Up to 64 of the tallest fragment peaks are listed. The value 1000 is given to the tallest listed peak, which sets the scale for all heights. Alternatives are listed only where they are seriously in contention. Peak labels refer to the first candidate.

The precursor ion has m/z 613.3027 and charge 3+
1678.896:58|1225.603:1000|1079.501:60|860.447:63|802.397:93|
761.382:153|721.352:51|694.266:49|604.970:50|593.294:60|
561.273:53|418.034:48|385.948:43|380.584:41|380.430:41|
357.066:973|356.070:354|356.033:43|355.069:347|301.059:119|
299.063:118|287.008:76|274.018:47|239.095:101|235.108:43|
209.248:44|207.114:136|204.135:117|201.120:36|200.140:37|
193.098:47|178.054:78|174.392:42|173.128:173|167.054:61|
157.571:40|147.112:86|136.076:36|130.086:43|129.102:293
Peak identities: 129.102 (y1-H2O), 761.382 (y6), 207.114 (a2), 802.397 (y13++), 147.112 (y1), 860.447 (y7), 593.294 (b5), 721.352 (b6), 130.086 (y1-NH3), 235.108 (b2)
First choice: SFKETQEQVE(cam)NEGKK 0.20; or SFKETQEQVENE(cam)GKK 0.15
The site of the modification is ambiguous.
Measured neutral mass: 1836.886 Da

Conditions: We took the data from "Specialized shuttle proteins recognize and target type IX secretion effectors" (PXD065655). Sampled organism(s): Flavobacterium johnsoniae. Conditions of this sample: strain: CJ1827 (streptomycin-resistant derivative of ATCC 17061); material: cell lysate; medium: Casitone Yeast Extract (CYE); extract: anti-GFP co-immunoprecipitation after DSSO cross-linking. The proteins were cleaved with trypsin. Source instrument: Q Exactive Plus. Where isotope peaks gave a fragment's charge, it was converted to its singly charged m/z.